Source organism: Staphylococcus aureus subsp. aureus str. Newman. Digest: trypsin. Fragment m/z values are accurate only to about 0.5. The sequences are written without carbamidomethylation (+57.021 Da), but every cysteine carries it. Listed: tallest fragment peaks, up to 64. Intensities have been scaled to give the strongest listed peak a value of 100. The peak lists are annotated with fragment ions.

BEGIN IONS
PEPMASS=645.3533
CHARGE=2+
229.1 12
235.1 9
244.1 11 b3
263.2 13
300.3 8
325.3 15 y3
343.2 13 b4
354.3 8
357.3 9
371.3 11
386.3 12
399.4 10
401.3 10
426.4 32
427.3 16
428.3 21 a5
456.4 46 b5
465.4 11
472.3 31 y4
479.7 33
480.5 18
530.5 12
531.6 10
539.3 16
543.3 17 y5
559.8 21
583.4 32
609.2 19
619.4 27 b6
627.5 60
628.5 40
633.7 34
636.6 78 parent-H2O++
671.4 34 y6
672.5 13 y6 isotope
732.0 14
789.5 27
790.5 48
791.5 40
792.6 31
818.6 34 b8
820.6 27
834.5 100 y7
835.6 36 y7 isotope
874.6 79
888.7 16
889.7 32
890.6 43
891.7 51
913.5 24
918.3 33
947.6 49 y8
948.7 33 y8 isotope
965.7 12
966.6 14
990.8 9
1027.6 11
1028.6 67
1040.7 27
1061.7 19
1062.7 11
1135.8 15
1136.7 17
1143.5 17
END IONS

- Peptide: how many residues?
  The peptide is 12 residues long.

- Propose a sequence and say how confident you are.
  GGEVLYQAFGLK(+8)
Chance of being right: 99%
Alternatives: n/a

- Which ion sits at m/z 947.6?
  At m/z 947.6 the ion is y8, which denotes the last 8 residues (LYQAFGLK), charge 1+.